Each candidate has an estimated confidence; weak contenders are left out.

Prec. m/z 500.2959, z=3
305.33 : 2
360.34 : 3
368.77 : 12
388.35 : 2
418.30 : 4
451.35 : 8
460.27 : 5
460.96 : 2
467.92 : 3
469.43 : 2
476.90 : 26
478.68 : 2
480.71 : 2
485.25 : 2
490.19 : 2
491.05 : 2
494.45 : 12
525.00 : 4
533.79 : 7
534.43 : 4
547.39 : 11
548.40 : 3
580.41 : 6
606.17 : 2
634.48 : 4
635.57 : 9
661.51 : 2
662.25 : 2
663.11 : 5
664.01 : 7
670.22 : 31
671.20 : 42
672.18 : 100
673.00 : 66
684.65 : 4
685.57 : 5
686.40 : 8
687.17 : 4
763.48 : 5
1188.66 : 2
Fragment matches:
mz,ion
368.77,y3++
418.30,b1
451.35,y1
460.27,b5++
467.92,y5-H2O++
476.90,y5++
494.45,p-H2O+++
525.00,b6++
547.39,b2
548.40,b2 isotope
580.41,y2
634.48,b3
763.48,b4
Best hit: [TMTpro]-IESEREK[TMTpro] (confidence 50%); alternatively [TMTpro]-LESEREK[TMTpro] (confidence 50%)
Observed mass: 1497.866 Da

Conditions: Sample: Homo sapiens. Proteolysis was carried out with trypsin. Spectra were recorded on Orbitrap Fusion using CID fragmentation. Fragment m/z values are accurate only to about 0.5.